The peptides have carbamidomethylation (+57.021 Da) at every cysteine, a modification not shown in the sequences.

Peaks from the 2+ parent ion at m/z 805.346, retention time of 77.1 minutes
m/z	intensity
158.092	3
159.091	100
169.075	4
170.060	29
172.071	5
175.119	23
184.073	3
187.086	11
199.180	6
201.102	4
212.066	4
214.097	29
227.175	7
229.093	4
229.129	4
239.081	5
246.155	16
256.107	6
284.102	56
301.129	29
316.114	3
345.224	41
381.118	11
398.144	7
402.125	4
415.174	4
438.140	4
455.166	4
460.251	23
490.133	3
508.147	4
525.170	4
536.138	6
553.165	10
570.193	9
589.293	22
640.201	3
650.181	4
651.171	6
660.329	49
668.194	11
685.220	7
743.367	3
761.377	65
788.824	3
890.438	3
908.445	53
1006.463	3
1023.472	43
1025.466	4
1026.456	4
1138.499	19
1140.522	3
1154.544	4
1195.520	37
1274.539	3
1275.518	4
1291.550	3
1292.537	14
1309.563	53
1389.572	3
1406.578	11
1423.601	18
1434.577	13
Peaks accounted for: y1 +R at 175.119, y2 +A at 246.155, y3 +V at 345.224, y4 +D at 460.251, y5 +E at 589.293, y6 +A at 660.329, y7 +T at 761.377, y8 +F at 908.445, y9 +D at 1023.472, y10 +D at 1138.499, y11 +G at 1195.520, y12 +N at 1309.563, y13 +N at 1423.601, b2 +WN at 301.129, b3 +N at 415.174, y1-NH3 at 158.092, y2-NH3 at 229.129, y7-H2O at 743.367, y8-H2O at 890.438, y12-H2O at 1291.550, y12-NH3 at 1292.537, y13-NH3 at 1406.578, b2-NH3 at 284.102, b3-NH3 at 398.144, b4-NH3 at 455.166, b5-NH3 at 570.193, b6-NH3 at 685.220, NG internal at 172.071, NN internal at 229.093, AED internal at 316.114, NGDD internal at 402.125, imm(W) at 159.091
Candidates:
* WNNGDDFTAEDVAR | 99%
Modifications: none; Elemental formula: C68H96N20O26; Calculated monoisotopic mass: 1608.6805 Da; Share of listed intensity explained: 77%; Backbone bonds with an ion: 13 of 13; Residues whose order the peaks leave open: none

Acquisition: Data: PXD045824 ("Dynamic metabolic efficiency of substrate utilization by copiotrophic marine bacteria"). Organisms in this study: Alteromonas macleodii and Ruegeria pomeroyi DSS-3. The sample: strain: DSS-3; material: cells; medium: acetate. The digesting enzyme was trypsin. Measured on Orbitrap Fusion.